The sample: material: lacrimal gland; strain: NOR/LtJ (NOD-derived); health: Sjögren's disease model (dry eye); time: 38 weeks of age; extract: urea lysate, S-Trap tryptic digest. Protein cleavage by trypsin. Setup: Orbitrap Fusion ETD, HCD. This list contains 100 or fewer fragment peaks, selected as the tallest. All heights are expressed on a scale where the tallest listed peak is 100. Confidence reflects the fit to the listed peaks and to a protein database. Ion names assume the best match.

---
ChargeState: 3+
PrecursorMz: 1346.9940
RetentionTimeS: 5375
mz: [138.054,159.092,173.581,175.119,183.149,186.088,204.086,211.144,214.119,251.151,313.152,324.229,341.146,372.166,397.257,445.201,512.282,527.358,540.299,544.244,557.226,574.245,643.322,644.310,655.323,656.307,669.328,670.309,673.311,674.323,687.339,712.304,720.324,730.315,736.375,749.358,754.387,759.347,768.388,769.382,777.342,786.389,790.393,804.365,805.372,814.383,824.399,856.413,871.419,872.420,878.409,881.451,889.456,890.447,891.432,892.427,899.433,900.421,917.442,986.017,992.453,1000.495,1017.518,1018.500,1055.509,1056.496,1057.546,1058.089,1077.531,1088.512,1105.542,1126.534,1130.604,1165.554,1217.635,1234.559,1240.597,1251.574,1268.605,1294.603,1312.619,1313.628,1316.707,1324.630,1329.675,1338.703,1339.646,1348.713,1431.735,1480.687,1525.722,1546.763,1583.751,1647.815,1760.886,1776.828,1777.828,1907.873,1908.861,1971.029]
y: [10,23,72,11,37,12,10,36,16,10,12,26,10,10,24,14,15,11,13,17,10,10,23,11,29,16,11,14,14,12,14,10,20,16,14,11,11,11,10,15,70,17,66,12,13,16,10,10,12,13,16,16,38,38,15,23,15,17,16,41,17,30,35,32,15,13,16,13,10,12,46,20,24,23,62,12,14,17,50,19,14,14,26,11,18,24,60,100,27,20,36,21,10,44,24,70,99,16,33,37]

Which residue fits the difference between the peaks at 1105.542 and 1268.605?
The peaks are 163.063 apart, matching tyrosine (Y) with residue mass 163.063.

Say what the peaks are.
159.092 [immonium W], 214.119 [b2], 313.152 [internal PSQ], 324.229 [internal PIL], 372.166 [internal WGQ], 397.257 [y3], 512.282 [y4], 643.322 [y5], 790.393 [y6], 824.399 [y14++], 878.409 [b8], 889.456 [y7], 986.017 [y17++], 992.453 [b9], 1000.495 [y8-NH3], 1017.518 [y8], 1088.512 [b10-NH3], 1105.542 [b10], 1130.604 [y9], 1217.635 [y10], 1251.574 [b11-NH3], 1268.605 [b11], 1316.707 [y11], 1339.646 [b12], 1431.735 [y12], 1525.722 [b13], 1546.763 [y13], 1647.815 [y14], 1760.886 [y15], 1971.029 [y17]

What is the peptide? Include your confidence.
VNPSQTHNNLYAWGQETGAPILTDDVSLQVFMDHLK (0.99)

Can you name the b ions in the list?
b2, b8, b9, b10, b11, b12 and b13.

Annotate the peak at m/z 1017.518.
The signal at m/z 1017.518 is annotated y8: the last 8 residues (QVFMDHLK), charge 1+.